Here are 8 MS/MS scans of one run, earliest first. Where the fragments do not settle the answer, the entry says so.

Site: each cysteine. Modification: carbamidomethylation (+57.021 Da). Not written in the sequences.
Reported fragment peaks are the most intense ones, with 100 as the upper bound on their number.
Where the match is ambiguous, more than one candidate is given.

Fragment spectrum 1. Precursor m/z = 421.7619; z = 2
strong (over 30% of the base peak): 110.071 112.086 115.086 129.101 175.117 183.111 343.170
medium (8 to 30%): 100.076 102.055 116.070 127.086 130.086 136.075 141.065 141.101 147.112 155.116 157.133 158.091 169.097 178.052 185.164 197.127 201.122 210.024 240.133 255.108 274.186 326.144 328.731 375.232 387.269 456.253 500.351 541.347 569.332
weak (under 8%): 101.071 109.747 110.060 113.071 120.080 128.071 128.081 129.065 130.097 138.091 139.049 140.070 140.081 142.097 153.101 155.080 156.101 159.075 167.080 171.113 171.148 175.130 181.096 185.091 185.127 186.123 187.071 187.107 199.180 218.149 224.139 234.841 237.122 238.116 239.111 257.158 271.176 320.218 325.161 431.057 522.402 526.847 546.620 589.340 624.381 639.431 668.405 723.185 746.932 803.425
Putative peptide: ADRLIVR [0.70]
Peak identities: imm R-17 (112.086), y1-17 (158.091), a2 (159.075), y1 (175.117), b2 (187.071), y2-17 (257.158), y2 (274.186), y5-17^2 (320.218), b3-18 (325.161), b3-17 (326.144), y5^2 (328.731), b3 (343.170), y3 (387.269), b4 (456.253), y4 (500.351), b5 (569.332), y5-17 (639.431), b6 (668.405)

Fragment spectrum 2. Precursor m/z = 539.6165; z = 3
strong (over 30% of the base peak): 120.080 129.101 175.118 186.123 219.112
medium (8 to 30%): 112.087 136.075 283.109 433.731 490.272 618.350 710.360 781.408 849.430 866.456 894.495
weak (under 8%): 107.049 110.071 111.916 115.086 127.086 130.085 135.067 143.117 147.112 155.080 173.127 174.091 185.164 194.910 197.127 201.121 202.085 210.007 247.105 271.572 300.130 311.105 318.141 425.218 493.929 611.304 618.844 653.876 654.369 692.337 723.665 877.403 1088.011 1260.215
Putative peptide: M(+15.99)YAAGKIPGSFFRR [0.60]
Peak identities: imm R-17 (112.087), imm F (120.080), imm Y (136.075), y1 (175.118), b2-64 (247.105), a2 (283.109), b2 (311.105), b3-64 (318.141), y7-17^2 (425.218), y7^2 (433.731), y8^2 (490.272), y11^2 (618.350), y12^2 (653.876), y7-17 (849.430), y7 (866.456)

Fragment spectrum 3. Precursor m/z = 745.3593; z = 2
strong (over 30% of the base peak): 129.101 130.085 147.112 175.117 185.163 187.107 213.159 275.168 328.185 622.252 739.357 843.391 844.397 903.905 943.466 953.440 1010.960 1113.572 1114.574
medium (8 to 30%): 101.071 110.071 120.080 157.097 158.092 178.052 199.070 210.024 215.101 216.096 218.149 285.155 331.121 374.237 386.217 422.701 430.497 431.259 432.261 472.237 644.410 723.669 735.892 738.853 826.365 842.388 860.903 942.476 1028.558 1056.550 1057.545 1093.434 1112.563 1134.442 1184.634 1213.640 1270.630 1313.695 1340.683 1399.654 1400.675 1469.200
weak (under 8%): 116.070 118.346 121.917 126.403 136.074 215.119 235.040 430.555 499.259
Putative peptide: no peptide assigned

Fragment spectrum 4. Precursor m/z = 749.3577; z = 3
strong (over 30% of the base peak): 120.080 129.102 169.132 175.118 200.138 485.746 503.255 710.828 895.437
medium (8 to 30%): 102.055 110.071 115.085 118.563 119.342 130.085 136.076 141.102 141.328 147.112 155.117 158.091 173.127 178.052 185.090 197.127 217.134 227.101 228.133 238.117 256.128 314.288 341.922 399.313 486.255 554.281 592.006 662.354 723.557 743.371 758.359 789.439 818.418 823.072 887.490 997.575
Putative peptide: not identified

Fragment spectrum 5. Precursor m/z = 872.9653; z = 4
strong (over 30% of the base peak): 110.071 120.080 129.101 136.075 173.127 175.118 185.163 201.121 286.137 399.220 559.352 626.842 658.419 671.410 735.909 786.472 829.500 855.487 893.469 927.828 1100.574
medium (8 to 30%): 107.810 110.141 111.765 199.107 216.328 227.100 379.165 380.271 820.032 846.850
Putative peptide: no confident match

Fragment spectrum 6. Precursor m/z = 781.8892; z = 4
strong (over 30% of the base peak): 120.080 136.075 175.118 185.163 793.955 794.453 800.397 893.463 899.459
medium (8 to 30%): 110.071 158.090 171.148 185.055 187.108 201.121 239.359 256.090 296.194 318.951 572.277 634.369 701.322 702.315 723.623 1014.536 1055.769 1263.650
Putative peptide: no reliable match

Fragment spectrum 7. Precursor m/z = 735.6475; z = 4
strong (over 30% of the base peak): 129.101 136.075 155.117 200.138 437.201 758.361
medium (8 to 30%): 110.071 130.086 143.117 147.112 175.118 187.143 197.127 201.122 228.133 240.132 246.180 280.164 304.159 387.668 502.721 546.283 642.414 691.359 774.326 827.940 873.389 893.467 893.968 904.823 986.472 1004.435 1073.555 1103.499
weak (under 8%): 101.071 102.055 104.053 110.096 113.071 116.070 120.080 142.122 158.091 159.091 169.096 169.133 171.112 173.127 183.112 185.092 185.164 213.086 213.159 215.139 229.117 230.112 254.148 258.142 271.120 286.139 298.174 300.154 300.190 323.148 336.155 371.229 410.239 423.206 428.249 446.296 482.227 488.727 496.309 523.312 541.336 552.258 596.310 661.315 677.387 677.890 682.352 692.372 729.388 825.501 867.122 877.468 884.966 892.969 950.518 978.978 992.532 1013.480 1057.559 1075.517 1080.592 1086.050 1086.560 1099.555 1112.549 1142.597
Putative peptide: GILGEK(+42.01)LGM(+15.99)TQVWDENNRVVPVTVVK [0.85]
Precursor error: +0.8 ppm | Intensity explained: 17% | Cleavages seen: 10 of 25 | Order not fixed by the main ion series: G1-I2, L3-G4, E5-Q11, W13-D14, E15-V20, P21-V22
Peak identities: imm Q (101.071), imm E (102.055), imm M (104.053), y1-18 (129.101), y1-17 (130.086), a2 (143.117), y1 (147.112), imm W (159.091), b2 (171.112), y3^2 (173.127), y4-17^2 (215.139), y2 (246.180), y4 (446.296), y6 (642.414), y12^2 (677.387), y12^2 isotope (677.890), y14^2 (827.940), y22^3 (867.122), y15^2 (877.468)

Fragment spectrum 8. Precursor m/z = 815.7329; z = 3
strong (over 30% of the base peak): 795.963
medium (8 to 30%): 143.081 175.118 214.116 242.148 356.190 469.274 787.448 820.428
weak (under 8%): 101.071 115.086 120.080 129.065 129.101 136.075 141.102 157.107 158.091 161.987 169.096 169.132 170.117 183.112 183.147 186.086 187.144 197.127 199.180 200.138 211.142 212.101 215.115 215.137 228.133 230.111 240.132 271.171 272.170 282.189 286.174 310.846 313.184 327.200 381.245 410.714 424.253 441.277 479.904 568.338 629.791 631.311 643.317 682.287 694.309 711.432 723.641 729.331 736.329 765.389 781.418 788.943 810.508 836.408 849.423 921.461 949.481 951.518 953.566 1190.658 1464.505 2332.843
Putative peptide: no reliable match

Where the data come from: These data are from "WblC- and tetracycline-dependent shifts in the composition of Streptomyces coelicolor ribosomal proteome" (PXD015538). Sample source (organism): Streptomyces coelicolor A3(2). The study tests whether the antibiotic-responsive transcription factor WblC (WhiB7) changes the protein composition of ribosomes during tetracycline stress in Streptomyces coelicolor. 70S ribosome fractions from untreated wild type, tetracycline-treated wild type and tetracycline-treated ΔwblC cells were compared by label-free quantitative proteomics. Conditions of this sample: strain: A3(2); material: 70S ribosome fraction; genotype: wild type; treatment: untreated. enzyme=trypsin. These are HCD spectra acquired on Q Exactive.